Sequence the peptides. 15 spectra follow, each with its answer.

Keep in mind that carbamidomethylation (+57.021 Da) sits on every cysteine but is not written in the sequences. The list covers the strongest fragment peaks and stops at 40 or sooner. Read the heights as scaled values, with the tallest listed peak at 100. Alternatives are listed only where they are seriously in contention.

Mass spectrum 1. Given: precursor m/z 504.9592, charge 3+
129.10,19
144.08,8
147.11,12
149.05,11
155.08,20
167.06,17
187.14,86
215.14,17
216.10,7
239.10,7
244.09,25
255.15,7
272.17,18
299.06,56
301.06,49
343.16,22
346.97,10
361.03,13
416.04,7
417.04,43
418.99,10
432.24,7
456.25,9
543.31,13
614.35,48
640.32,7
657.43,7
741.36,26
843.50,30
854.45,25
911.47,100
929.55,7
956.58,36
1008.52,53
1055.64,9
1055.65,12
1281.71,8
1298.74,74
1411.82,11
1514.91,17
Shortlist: {"TLNEVLTKPAEVAK": "99%"}
Chemical formula: C67H117N17O22
Error: -0.1 ppm
Share of listed intensity explained: 40%
Residues the ladder does not order: N3-E4, T7-K8, P9-A13
Interpreted peaks: 147.11: y1; 614.35: y6; 843.50: y8; 956.58: y9; 1055.65: y10; 1298.74: y12; 1411.82: y13; 215.14: b2; 129.10: y1-H2O; 1281.71: y12-NH3; 187.14: a2; 343.16: int NEV; 456.25: int LNEV

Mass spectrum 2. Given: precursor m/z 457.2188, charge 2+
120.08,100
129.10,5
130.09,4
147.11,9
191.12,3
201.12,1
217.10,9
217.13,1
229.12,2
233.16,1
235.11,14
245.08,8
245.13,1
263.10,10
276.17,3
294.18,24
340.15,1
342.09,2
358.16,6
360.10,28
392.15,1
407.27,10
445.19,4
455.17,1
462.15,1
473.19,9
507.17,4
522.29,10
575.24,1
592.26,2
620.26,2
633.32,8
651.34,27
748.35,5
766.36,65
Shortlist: {"FDEDLFK": "99%"}
Chemical formula: C43H60N8O14
Error: +0.2 ppm
Share of listed intensity explained: 94%
Residues the ladder does not order: none
Interpreted peaks: 147.11: y1; 294.18: y2; 407.27: y3; 522.29: y4; 651.34: y5; 766.36: y6; 263.10: b2; 392.15: b3; 507.17: b4; 620.26: b5; 129.10: y1-H2O; 130.09: y1-NH3; 276.17: y2-H2O; 633.32: y5-H2O; 748.35: y6-H2O; 235.11: a2; 592.26: a5; 201.12: int DL-CO; 229.12: int DL; 245.08: int DE; 340.15: int EDL-H2O; 342.09: int DED-H2O; 358.16: int EDL; 360.10: int DED; 473.19: int DEDL; 120.08: imm F

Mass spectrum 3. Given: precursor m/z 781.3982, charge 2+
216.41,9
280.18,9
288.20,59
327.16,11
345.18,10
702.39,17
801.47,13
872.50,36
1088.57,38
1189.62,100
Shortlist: {"ESGVTDTAVWLDIR": "90%"}
Chemical formula: C68H108N18O24
Error: +2.2 ppm
Share of listed intensity explained: 90%
From protein: Transmembrane protein 62-like (LOC113506920, A0A7E5WZC4)
Residues: 135-148
Protein's organism: Trichoplusia ni
Residues the ladder does not order: E1-V4, D6-T7, W10-D12, I13-R14
Interpreted peaks: 288.20: y2; 702.39: y5; 801.47: y6; 872.50: y7; 1088.57: y9; 1189.62: y10; 345.18: int SGVT

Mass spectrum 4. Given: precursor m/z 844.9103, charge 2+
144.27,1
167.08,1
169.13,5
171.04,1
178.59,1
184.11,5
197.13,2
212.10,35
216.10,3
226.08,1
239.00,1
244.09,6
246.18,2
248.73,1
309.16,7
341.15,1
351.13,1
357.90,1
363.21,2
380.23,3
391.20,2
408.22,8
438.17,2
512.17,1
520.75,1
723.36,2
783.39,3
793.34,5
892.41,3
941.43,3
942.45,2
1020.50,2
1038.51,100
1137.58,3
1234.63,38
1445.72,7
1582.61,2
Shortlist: {"NEPNPVPSAYSSAEVK": "90%"}
Chemical formula: C73H113N19O27
Error: +0.4 ppm
Share of listed intensity explained: 87%
From protein: Uncharacterized protein LOC113495168 (LOC113495168, A0A7E5VMR9)
Residues: 1204-1219
Protein's organism: Trichoplusia ni
Residues the ladder does not order: N1-E2, P7-A9, Y10-E14, V15-K16
Interpreted peaks: 246.18: y2; 783.39: y7; 1038.51: y10; 1137.58: y11; 1234.63: y12; 1445.72: y14; 723.36: y14 2+; 244.09: b2; 341.15: b3; 1020.50: y10-H2O; 226.08: b2-H2O; 438.17: b4-NH3; 216.10: a2; 169.13: int PV-CO; 184.11: int PN-CO; 197.13: int PV; 212.10: int PN; 309.16: int PNP; 408.22: int PNPV

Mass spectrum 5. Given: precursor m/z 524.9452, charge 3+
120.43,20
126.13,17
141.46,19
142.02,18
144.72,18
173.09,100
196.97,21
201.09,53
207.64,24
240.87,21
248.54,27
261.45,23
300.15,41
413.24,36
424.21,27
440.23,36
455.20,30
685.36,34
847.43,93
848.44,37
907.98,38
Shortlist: {"AELDLALYMLHQR": "90%"}
Chemical formula: C70H113N19O20S
Error: +0.5 ppm
Share of listed intensity explained: 53%
Residues the ladder does not order: A1-E2, L3-L7, Y8-L10, H11-R13
Interpreted peaks: 440.23: y3; 847.43: y6; 424.21: y6 2+; 201.09: b2; 173.09: a2; 300.15: int DLA; 413.24: int LDLA

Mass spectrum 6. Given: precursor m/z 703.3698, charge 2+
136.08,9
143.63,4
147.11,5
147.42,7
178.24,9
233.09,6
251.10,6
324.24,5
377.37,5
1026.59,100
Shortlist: {"YSEPVVRPTETK": "90%"}
Chemical formula: C62H100N16O21
Error: +0.1 ppm
Share of listed intensity explained: 81%
From protein: Tripeptidyl-peptidase 2 (LOC113501996, A0A7E5WG84)
Residues: 880-891
Protein's organism: Trichoplusia ni
Residues the ladder does not order: Y1-S2, P4-T11
Interpreted peaks: 147.11: y1; 1026.59: y9; 251.10: b2; 233.09: b2-H2O; 136.08: imm Y

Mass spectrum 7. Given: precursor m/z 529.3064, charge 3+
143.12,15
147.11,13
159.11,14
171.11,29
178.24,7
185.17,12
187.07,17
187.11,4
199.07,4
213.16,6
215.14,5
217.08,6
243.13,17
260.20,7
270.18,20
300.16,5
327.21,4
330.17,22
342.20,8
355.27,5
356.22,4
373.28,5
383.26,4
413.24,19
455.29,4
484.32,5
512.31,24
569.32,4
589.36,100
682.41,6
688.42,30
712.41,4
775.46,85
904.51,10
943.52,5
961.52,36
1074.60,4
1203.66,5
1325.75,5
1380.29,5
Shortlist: {"VAVIELGESVSELIK": "99%"}
Chemical formula: C71H124N16O24
Error: -0.0 ppm
Share of listed intensity explained: 94%
From protein: Talin-1 isoform X1 (LOC113499982, A0A7E5W6Y1)
Residues: 1939-1953
Protein's organism: Trichoplusia ni
Residues the ladder does not order: V1-A2, S11-E12
Interpreted peaks: 147.11: y1; 260.20: y2; 373.28: y3; 589.36: y5; 688.42: y6; 775.46: y7; 904.51: y8; 961.52: y9; 1074.60: y10; 1203.66: y11; 171.11: b2; 270.18: b3; 383.26: b4; 512.31: b5; 682.41: b7; 484.32: y4-H2O; 943.52: y9-H2O; 143.12: a2; 159.11: int SV-CO; 185.17: int VI-CO; 187.07: int GE; 187.11: int SV; 199.07: int ES-H2O; 213.16: int VI; 215.14: int IE-CO; 217.08: int ES; 243.13: int IE; 300.16: int ELG; 330.17: int SEL; 342.20: int VIE; 356.22: int IEL; 413.24: int AVIE; 455.29: int VIEL

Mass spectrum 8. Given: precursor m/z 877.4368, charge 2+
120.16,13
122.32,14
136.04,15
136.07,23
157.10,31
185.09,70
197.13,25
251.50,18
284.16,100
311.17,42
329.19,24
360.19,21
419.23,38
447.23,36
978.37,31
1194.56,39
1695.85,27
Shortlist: {"SPVYIDNTGDIM(+15.99)ITAK": "90%"}
Chemical formula: C76H124N18O27S
Error: -0.8 ppm
Share of listed intensity explained: 68%
From protein: Aldehyde dehydrogenase, dimeric NADP-preferring isoform X1 (LOC113503383, A0A7E5WL91)
Residues: 276-291
Protein's organism: Trichoplusia ni
Residues the ladder does not order: S1-P2, D6-K16
Interpreted peaks: 1194.56: y11; 185.09: b2; 284.16: b3; 447.23: b4; 157.10: a2; 419.23: a4; 197.13: int PV; 360.19: int PVY; 136.07: imm Y

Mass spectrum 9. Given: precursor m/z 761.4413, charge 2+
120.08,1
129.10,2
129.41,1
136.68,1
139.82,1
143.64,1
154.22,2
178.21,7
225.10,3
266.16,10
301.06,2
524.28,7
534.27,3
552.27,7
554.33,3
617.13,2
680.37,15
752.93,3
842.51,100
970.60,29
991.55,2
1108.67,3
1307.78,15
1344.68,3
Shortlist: {"VDLSHKPTLGLVSR": "90%"}
Chemical formula: C67H116N20O20
Error: +0.4 ppm
Share of listed intensity explained: 88%
From protein: Cystathionine beta-synthase (LOC113504890, A0A7E5WSQ6)
Residues: 449-462
Protein's organism: Trichoplusia ni
Residues the ladder does not order: V1-D2, L3-S4, P7-L9, G10-R14
Interpreted peaks: 842.51: y8; 970.60: y9; 554.33: y10 2+; 1307.78: y12; 552.27: b5; 680.37: b6; 991.55: b9; 534.27: b5-H2O; 524.28: a5; 752.93: precursor-NH3 2+; 225.10: int SH; 266.16: int HK

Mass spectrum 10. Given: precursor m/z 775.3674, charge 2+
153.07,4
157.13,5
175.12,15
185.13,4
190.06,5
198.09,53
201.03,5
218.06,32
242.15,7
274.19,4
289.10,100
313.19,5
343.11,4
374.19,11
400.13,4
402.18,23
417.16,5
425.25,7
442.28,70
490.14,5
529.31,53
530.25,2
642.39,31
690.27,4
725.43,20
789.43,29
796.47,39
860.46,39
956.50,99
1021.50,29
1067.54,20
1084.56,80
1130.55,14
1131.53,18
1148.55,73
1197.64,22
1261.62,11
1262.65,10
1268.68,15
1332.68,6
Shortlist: {"GCALQCAM(+15.99)LSPAVR": "99%"}
Chemical formula: C62H108N20O20S3
Error: -0.5 ppm
Share of listed intensity explained: 85%
Residues the ladder does not order: G1-C2, P11-A12
Interpreted peaks: 175.12: y1; 274.19: y2; 442.28: y4; 529.31: y5; 642.39: y6; 789.43: y7; 860.46: y8; 1148.55: y10; 1332.68: y12; 218.06: b2; 289.10: b3; 402.18: b4; 530.25: b5; 690.27: b6; 425.25: y4-NH3; 725.43: y7-CH4SO; 796.47: y8-CH4SO; 956.50: y9-CH4SO; 1084.56: y10-CH4SO; 1130.55: y10-H2O; 1131.53: y10-NH3; 1197.64: y11-CH4SO; 1268.68: y12-CH4SO; 190.06: a2; 374.19: a4; 157.13: int AL-CO; 185.13: int AL; 242.15: int LQ; 313.19: int ALQ

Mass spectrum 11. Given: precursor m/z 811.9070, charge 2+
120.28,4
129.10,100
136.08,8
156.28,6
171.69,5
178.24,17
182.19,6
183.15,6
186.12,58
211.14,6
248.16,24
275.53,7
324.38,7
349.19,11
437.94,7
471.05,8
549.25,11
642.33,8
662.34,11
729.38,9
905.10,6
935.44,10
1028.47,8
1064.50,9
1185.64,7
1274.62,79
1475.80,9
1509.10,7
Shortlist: {"YGKPLESWIADDTK": "90%"}
Chemical formula: C74H111N17O24
Error: +0.4 ppm
Share of listed intensity explained: 58%
Residues the ladder does not order: Y1-K3, P4-L5, S7-W8, A10-D12, T13-K14
Interpreted peaks: 248.16: y2; 549.25: y5; 662.34: y6; 935.44: y8; 1064.50: y9; 1274.62: y11; 349.19: b3; 129.10: y1-H2O; 136.08: imm Y

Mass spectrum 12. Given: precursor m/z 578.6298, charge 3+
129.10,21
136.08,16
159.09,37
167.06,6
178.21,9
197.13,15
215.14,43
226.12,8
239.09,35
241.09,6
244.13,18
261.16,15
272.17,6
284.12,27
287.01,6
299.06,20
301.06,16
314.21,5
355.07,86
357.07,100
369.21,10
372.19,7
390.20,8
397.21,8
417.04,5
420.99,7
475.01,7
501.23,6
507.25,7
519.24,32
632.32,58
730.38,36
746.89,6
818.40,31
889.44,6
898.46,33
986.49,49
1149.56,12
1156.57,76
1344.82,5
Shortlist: {"ELVDKYPAWIEENK": "99%"}
Chemical formula: C80H120N18O25
Error: +0.2 ppm
Share of listed intensity explained: 48%
From protein: Peroxin-19 (LOC113502380, A0A7E5WH76)
Residues: 195-208
Protein's organism: Trichoplusia ni
Residues the ladder does not order: E1-K5, N13-K14
Interpreted peaks: 261.16: y2; 390.20: y3; 519.24: y4; 632.32: y5; 818.40: y6; 889.44: y7; 986.49: y8; 1149.56: y9; 129.10: y1-H2O; 244.13: y2-NH3; 372.19: y3-H2O; 501.23: y4-H2O; 730.38: b6-H2O; 898.46: b8-H2O; 215.14: a2; 314.21: a3; 136.08: imm Y; 159.09: imm W

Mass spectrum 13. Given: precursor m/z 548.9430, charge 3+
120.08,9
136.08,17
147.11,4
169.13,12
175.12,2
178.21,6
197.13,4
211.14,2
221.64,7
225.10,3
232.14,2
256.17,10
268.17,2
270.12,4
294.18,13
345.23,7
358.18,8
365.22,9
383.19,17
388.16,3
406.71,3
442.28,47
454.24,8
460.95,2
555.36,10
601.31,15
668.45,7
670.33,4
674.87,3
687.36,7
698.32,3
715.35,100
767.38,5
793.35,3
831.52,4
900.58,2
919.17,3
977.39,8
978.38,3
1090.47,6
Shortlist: {"(-17.03)-QWYESHYLLPLGR": "99%"}
Chemical formula: C79H109N19O20
Error: -1.5 ppm
Share of listed intensity explained: 33%
Residues the ladder does not order: Q1-H6
Interpreted peaks: 175.12: y1; 232.14: y2; 345.23: y3; 442.28: y4; 221.64: y4 2+; 555.36: y5; 668.45: y6; 831.52: y7; 977.39: b7; 1090.47: b8; 270.12: a2; 268.17: int PLG; 388.16: int SHY; 136.08: imm Y

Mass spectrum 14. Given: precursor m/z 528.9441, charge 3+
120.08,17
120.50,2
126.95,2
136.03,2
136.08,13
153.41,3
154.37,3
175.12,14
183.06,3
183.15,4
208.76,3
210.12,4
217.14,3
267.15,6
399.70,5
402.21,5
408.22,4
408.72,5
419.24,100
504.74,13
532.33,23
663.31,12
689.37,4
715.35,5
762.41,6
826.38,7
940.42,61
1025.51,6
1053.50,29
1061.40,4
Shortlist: {"LDRYDYNLLPFR": "99%"}
Chemical formula: C74H109N19O20
Error: +0.5 ppm
Share of listed intensity explained: 79%
Residues the ladder does not order: L1-D5, P10-F11
Interpreted peaks: 175.12: y1; 419.24: y3; 210.12: y3 2+; 532.33: y4; 663.31: b5; 826.38: b6; 940.42: b7; 1053.50: b8; 402.21: y3-NH3; 1025.51: a8; 120.08: imm F; 136.08: imm Y

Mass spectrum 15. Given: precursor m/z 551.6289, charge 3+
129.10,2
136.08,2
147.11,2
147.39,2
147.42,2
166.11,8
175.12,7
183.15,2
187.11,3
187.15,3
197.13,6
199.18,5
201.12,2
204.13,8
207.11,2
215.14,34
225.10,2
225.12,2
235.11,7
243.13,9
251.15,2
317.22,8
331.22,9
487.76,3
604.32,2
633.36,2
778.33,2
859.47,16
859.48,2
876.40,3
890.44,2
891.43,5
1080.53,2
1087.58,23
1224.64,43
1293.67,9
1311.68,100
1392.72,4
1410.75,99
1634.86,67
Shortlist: {"EIVSHLDNIVSDRR": "99%"}
Chemical formula: C69H117N23O24
Error: +0.4 ppm
Share of listed intensity explained: 75%
From protein: ELMO domain-containing protein 2 (LOC113500697, A0A7E5W9Q4)
Residues: 62-75
Protein's organism: Trichoplusia ni
Residues the ladder does not order: E1-I2, N8-S11
Interpreted peaks: 175.12: y1; 331.22: y2; 166.11: y2 2+; 859.47: y7; 487.76: y8 2+; 1087.58: y9; 1224.64: y10; 1311.68: y11; 1410.75: y12; 243.13: b2; 604.32: b11 2+; 1293.67: y11-H2O; 1392.72: y12-H2O; 225.12: b2-H2O; 890.44: b8-H2O; 891.43: b8-NH3; 215.14: a2; 187.11: int VS; 225.10: int SH; 251.15: int HL

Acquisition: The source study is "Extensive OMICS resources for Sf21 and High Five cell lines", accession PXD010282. Species in the dataset: Spodoptera frugiperda and Trichoplusia ni. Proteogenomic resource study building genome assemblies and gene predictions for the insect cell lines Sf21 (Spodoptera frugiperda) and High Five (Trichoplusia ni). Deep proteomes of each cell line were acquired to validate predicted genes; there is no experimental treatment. Digestion was done with trypsin. Note that fragments of known charge are reported as if singly charged.